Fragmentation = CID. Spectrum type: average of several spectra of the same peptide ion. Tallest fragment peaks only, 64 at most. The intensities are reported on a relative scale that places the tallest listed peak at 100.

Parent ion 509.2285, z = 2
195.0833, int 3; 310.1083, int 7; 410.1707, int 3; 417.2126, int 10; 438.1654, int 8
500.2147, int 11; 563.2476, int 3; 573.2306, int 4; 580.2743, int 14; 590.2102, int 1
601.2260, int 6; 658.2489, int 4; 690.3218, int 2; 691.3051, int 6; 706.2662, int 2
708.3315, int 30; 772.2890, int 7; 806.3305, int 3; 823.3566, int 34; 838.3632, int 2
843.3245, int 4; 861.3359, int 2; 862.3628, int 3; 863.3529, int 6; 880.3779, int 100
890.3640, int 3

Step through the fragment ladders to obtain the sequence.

Precursor m/z 509.2285, charge 2+, neutral mass 1016.442 Da.

Reading the y ions from the C-terminus, with water plus a proton (19.018) as the start:
y? 417.2126: +398.1948 = an unread stretch
y? 580.2743: +163.0617 = Y
y? 708.3315: +128.0572 = Q
y? 823.3566: +115.0251 = D
y? 880.3779: +57.0213 = G
From the final y ion to the whole peptide (MH+): 137.07 = H

b series | from N-terminus | start H+ (1.007):
b2 195.0833: +194.0760 = a gap, perhaps G + H
b3 310.1083: +115.0250 = D
b4 438.1654: +128.0571 = Q
b5 601.2260: +163.0606 = Y
b6 658.2489: +57.0229 = G
b7 772.2890: +114.0401 = N
b8 843.3245: +71.0355 = A
Mass difference, last b ion to MH+ minus H2O: 156.11 = R

The match is HGDQYGNAR (calculated mass 1016.442 Da).

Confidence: very high
Marked peaks: {"417.2126": "y4", "580.2743": "y5", "708.3315": "y6", "823.3566": "y7", "880.3779": "y8", "195.0833": "b2", "310.1083": "b3", "438.1654": "b4", "601.2260": "b5", "658.2489": "b6", "772.2890": "b7", "843.3245": "b8", "563.2476": "y5-NH3", "691.3051": "y6-NH3", "806.3305": "y7-NH3", "862.3628": "y8-H2O", "863.3529": "y8-NH3", "410.1707": "a4", "573.2306": "a5", "500.2147": "parent-H2O++"}